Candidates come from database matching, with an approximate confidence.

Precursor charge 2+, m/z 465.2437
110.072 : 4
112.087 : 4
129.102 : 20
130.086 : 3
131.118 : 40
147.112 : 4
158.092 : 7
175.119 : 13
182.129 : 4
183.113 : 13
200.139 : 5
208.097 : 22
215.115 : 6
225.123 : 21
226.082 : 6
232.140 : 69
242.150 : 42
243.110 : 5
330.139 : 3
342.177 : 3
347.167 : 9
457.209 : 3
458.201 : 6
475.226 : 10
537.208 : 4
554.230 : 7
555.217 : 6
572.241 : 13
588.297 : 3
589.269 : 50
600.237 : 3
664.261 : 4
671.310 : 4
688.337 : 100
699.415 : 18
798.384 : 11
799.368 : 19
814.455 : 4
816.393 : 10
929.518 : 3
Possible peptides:
  LQVNQDGR, 0.99
PTMs: none | Explained intensity: 70% | Bonds covered: 7 of 7 | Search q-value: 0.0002 | From protein: 1-phosphatidylinositol 4,5-bisphosphate phosphodiesterase beta-3 (Plcb3, P51432) | Observed mass: 928.473 Da | Order not shown by the fragments: none
Matched peaks: 175.119 (y1); 232.140 (y2); 347.167 (y3); 475.226 (y4); 589.269 (y5); 688.337 (y6); 816.393 (y7); 242.150 (b2); 158.092 (y1-NH3); 215.115 (y2-NH3); 330.139 (y3-NH3); 458.201 (y4-NH3); 572.241 (y5-NH3); 671.310 (y6-NH3); 798.384 (y7-H2O); 799.368 (y7-NH3); 225.123 (b2-NH3); 243.110 (int NQ); 342.177 (int QVN); 112.087 (R-NH3 immonium)

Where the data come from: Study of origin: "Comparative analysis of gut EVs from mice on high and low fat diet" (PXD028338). Sample origin: Mus musculus. The digest was prepared with trypsin. Recorded on Q Exactive HF.